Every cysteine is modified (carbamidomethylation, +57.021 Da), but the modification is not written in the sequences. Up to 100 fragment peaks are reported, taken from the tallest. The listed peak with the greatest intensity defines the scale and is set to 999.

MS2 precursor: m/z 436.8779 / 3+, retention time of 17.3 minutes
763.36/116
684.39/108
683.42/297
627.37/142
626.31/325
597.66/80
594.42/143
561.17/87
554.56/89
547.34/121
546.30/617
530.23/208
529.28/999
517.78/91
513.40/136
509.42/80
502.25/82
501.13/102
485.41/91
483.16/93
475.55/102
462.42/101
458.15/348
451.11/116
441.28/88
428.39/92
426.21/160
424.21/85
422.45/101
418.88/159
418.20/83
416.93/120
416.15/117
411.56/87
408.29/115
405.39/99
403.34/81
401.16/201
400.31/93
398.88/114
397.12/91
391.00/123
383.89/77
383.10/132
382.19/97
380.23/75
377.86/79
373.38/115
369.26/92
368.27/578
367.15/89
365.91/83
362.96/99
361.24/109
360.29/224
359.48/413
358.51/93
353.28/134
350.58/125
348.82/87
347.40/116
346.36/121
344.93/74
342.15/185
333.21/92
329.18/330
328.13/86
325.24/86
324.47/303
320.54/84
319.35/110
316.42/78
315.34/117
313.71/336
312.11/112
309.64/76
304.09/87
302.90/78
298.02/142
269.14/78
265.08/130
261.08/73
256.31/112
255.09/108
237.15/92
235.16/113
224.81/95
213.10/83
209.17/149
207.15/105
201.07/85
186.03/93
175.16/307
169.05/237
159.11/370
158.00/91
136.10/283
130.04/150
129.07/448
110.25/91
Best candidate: DREQPHWGQR
Posterior probability: 0.99
Alternatives: none
Bond coverage: 6 of 9
Measured neutral mass: 1307.612 Da
Residues whose order the peaks leave open: R2-E3, W7-Q9
Annotation: 159.11: imm W | 175.16: y1 | 261.08: y6^3 | 313.71: b5^2 | 401.16: b3 | 529.28: b4 | 530.23: b4+i | 546.30: y4 | 547.34: y4+i | 597.66: y9^2 | 626.31: b5 | 627.37: b5+i | 683.42: y5 | 684.39: y5+i | 763.36: b6

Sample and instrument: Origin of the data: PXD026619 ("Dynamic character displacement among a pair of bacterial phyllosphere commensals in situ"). Organisms in this study: Rhizobium sp. Leaf68 and Sphingomonas sp. Leaf257. The proteins were cleaved with trypsin. Instrument = Orbitrap Fusion; fragmentation = HCD. Low-resolution MS/MS; allow 0.5 m/z on fragment masses.